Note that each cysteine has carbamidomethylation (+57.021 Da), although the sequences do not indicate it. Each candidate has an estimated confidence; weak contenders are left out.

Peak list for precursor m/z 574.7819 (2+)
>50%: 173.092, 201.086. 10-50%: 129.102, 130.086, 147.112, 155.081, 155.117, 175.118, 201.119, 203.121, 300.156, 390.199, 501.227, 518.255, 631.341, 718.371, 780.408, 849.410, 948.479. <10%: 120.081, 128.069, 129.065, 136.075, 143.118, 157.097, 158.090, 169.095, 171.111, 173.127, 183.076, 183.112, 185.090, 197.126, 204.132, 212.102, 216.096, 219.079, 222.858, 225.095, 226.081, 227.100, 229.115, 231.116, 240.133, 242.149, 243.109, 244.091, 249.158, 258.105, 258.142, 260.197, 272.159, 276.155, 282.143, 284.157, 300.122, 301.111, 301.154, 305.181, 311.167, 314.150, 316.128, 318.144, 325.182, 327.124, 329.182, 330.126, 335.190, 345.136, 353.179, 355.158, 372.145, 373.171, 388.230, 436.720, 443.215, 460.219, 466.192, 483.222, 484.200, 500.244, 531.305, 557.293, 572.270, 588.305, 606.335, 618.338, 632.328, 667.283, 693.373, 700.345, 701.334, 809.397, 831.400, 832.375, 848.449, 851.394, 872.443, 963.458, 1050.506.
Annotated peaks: 147.112 -> y1 +K | 276.155 -> y2 +E | 390.199 -> y3 +N | 518.255 -> y4 +Q | 631.341 -> y5 +L | 718.371 -> y6 +S | 849.410 -> y7 +M | 948.479 -> y8 +V | 201.086 -> b2 +AE | 300.156 -> b3 +V | 129.102 -> y1-18 | 130.086 -> y1-17 | 258.142 -> y2-18 | 373.171 -> y3-17 | 500.244 -> y4-18 | 501.227 -> y4-17 | 831.400 -> y7-18 | 183.076 -> b2-18 | 282.143 -> b3-18 | 173.092 -> a2 | 272.159 -> a3 | 203.121 -> int. VM-28 | 216.096 -> int. NE-28 | 219.079 -> int. MS | 226.081 -> int. NE-18 | 231.116 -> int. VM | 242.149 -> int. LQ | 243.109 -> int. QN | 244.091 -> int. NE | 329.182 -> int. SLQ | 460.219 -> int. MSLQ
Interpretation: AEVMSLQNEK
Probability: 99%
Monoisotopic mass: 1147.5543 Da | Error: -4.4 ppm | Share of listed intensity explained: 63% | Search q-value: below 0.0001 | Protein: DNA repair protein RAD50 (Rad50, P70388) | Protein positions: 502-511 | Organism: Mus musculus | Order not shown by the fragments: A1-E2

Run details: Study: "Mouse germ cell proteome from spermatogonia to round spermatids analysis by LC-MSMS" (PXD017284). The analysed material came from Mus musculus. Sample details: material: male germ cells; fraction: fraction 1. Cleavage enzyme: trypsin. Instrument = Q Exactive HF; fragmentation = HCD.